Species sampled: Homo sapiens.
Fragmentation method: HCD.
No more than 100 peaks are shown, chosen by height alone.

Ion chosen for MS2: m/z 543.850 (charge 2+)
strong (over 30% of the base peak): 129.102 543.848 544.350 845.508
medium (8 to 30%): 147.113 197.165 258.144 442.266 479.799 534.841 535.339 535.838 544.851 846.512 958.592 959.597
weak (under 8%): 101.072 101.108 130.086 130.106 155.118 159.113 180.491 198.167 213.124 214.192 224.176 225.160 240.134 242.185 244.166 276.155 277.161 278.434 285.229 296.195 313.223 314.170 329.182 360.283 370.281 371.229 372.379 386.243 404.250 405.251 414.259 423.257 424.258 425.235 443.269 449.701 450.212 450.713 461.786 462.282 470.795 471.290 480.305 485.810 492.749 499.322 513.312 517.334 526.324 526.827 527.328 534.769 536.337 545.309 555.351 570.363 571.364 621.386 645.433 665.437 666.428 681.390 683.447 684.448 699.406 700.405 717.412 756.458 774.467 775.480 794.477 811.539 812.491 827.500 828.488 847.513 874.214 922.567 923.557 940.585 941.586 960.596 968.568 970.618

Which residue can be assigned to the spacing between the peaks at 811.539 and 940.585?
The difference is 129.046, which corresponds to glutamate (E), residue mass 129.043.

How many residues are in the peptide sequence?
The peptide has 9 residues.

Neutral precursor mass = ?
Take the m/z, subtract 1.00728, multiply what remains by 2, and you get 1085.685 Da.

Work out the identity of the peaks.
147.113 [y1 +K], 276.155 [y2 +E], 404.250 [y3 +K], 517.334 [y4 +I], 645.433 [y5 +K], 774.467 [y6 +E], 845.508 [y7 +A], 423.257 [y7^2], 958.592 [y8 +I], 479.799 [y8^2], 242.185 [b2 +KI], 313.223 [b3 +A], 442.266 [b4 +E], 570.363 [b5 +K], 683.447 [b6 +I], 811.539 [b7 +K], 940.585 [b8 +E], 470.795 [b8^2], 129.102 [y1-H2O], 130.086 [y1-NH3], 258.144 [y2-H2O], 386.243 [y3-H2O], 499.322 [y4-H2O], 756.458 [y6-H2O], 827.500 [y7-H2O], 828.488 [y7-NH3], 471.290 [y8-NH3^2], 224.176 [b2-H2O], 225.160 [b2-NH3], 296.195 [b3-NH3], 425.235 [b4-NH3], 213.124 [b4-NH3^2], 665.437 [b6-H2O], 922.567 [b8-H2O], 923.557 [b8-NH3], 461.786 [b8-H2O^2], 462.282 [b8-NH3^2], 101.108 [a1], 214.192 [a2], 285.229 [a3], 534.841 [p-H2O^2], 535.339 [p-NH3^2], 543.848 [p^2], 314.170 [IAE internal], 329.182 [AEK internal], 370.281 [KIK internal], 371.229 [EKI internal], 130.106 [y1-H2O 13C], 277.161 [y2 13C], 405.251 [y3 13C], 443.269 [b4 13C], 480.305 [y8^2 13C], 535.838 [p-NH3^2 13C], 536.337 [p-NH3^2 13C2], 544.350 [p^2 13C], 544.851 [p^2 13C2], 571.364 [b5 13C], 684.448 [b6 13C], 846.512 [y7 13C], 847.513 [y7 13C2], 941.586 [b8 13C], 959.597 [y8 13C], 960.596 [y8 13C2]

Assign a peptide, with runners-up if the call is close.
  KIAEKIKEK, probability 0.99

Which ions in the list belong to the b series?
b2, b3, b4, b5, b6, b7 and b8.

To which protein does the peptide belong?
Eukaryotic translation initiation factor 3 subunit J (EIF3J, O75822), residues 76 to 84.